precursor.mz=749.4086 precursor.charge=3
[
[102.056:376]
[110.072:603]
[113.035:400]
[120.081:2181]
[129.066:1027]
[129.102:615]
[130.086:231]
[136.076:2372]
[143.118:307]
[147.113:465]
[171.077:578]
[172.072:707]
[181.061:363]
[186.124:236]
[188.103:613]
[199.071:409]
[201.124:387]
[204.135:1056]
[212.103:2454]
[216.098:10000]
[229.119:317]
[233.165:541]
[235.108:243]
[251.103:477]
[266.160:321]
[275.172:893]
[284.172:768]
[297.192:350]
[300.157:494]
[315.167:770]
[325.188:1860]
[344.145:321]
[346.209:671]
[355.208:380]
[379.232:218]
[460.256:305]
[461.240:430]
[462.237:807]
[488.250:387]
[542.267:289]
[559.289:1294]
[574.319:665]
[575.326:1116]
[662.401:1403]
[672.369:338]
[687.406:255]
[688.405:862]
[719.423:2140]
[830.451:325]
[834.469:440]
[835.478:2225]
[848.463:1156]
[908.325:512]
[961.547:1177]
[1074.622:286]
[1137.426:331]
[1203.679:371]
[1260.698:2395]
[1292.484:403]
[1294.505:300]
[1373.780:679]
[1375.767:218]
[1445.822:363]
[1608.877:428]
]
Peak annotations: nothing assigned
Plausible peptides: no reliable match
Neutral mass: 2245.204 Da

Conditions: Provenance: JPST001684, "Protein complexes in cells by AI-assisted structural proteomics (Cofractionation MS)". Taxonomy: Bacillus subtilis subsp. subtilis str. 168. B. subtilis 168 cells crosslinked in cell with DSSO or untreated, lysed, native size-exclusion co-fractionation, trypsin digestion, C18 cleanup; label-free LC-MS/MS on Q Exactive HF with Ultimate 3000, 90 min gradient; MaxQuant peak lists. Sample details: strain: 168. Enzymatic digestion was performed using trypsin.